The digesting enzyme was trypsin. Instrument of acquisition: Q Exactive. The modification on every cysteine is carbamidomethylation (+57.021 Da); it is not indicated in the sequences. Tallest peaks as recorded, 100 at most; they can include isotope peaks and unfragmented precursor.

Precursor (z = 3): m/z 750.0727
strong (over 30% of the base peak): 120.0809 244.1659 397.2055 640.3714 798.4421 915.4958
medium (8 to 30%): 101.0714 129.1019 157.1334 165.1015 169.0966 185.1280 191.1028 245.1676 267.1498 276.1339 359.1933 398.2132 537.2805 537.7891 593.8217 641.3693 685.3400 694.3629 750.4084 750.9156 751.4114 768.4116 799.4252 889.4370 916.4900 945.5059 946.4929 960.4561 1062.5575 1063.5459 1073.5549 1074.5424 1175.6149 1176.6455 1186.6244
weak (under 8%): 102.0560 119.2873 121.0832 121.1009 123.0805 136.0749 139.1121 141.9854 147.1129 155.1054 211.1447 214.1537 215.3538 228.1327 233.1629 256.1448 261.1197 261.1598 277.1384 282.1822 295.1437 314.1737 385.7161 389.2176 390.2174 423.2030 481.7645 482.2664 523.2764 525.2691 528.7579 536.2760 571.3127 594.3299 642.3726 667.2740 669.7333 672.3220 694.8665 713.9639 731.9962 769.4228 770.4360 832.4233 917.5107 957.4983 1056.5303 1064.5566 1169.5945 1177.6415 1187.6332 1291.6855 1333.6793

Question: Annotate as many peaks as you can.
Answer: imm F (120.0809), y2 (244.1659), y6 (640.3714), int(PALD) (397.2055), y8 (915.4958), b7 (798.4421), int(FQ) (276.1339), imm Q (101.0714), y9 (1062.5575), y6 isotope (641.3693), b9++ (537.2805), b9 (1073.5549), b8 (945.5059), b2 (185.1280), b6 (685.3400), int(FF-CO) (267.1498), y7 (768.4116), y1-H2O (129.1019), y2 isotope (245.1676), a2 (157.1334), y3 (359.1933), b10++ (593.8217), int(PA) (169.0966), b10 (1186.6244), a8 (917.5107), b9-NH3 (1056.5303), imm F isotope (121.0832), int(IF-CO) (233.1629), a7 (770.4360), b5 (571.3127), y6 2nd isotope (642.3726), b10 isotope (1187.6332), int(IF) (261.1598), int(FF) (295.1437), int(FFQ) (423.2030), y1 (147.1129), int(PAL) (282.1822), int(IFQ) (389.2176), y9-NH3++ (523.2764), int(FQ) isotope (277.1384), b3 (314.1737), imm E (102.0560), y4-NH3++ (228.1327)

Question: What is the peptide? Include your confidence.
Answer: IAEKENIFQLFFQPALDPK
Est. probability: 99%

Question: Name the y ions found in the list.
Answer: y1, y2, y3, y6, y7, y8 and y9.